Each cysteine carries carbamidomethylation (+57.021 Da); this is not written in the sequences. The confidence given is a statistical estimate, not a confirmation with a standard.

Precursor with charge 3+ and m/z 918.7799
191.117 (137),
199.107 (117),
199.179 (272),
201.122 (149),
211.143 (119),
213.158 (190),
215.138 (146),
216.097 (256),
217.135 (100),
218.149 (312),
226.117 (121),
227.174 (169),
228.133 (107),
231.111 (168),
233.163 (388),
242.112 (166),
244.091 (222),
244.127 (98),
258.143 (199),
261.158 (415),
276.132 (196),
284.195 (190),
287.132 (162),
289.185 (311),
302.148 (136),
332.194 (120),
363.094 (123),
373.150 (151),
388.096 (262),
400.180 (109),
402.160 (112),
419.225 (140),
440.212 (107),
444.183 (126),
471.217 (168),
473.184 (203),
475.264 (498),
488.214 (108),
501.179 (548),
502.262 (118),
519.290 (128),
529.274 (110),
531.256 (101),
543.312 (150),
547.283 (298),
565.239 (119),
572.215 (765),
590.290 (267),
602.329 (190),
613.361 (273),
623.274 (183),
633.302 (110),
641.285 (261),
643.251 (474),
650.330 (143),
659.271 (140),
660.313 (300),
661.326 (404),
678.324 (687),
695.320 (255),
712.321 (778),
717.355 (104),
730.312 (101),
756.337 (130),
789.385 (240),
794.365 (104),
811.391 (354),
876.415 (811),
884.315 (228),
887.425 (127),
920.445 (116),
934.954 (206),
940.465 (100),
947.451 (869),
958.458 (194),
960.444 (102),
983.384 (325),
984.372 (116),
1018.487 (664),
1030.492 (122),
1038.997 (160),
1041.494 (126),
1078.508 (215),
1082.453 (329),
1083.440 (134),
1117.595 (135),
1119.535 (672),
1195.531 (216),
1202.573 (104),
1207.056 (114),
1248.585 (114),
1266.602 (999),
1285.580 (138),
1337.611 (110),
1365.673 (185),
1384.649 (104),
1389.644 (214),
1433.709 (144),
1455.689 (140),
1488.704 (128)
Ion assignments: 218.15: y2+, 289.19: y3+, 475.26: y4+, 590.29: y5+, 661.33: y6+, 789.39: y7+, 876.42: y8+, 947.45: y9+, 1018.49: y10+, 1119.54: y11+, 1266.60: y12+, 1365.67: y13+, 1039.00: y21++, 261.16: b2+, 332.19: b3+, 419.23: b4+, 547.28: b6+, 678.32: b7+, 1389.64: b15+, 1488.70: b16+, 201.12: y2-NH3+, 287.13: y5-NH3++, 1248.59: y12-H2O+, 1030.49: y21-NH3++, 529.27: b6-H2O+, 660.31: b7-H2O+, 233.16: a2+, 519.29: a6+, 650.33: a7+, 199.11: int(PT), 216.10: int(SQ), 226.12: int(TAA-H2O), 242.11: int(PGS), 244.13: int(TAA), 373.15: int(ADW), 400.18: int(PTSN), 402.16: int(SQAD), 440.21: int(PGSPT), 444.18: int(ADWA), 471.22: int(PTSNA)
Plausible peptides: {"FLASGAMPGSPTSNAVFTAASQADWAAK": "99%"}
Formula: C122H184N32O39S
Theoretical neutral mass: 2753.3119 Da
Precursor error: +2.2 ppm
Intensity explained: 49%
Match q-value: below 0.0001

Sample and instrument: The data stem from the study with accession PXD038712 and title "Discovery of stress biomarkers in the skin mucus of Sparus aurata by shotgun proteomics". The sample comes from Sparus aurata. The sample: material: skin mucus; treatment: hypoxia. enzyme=trypsin. The instrument used was Q Exactive.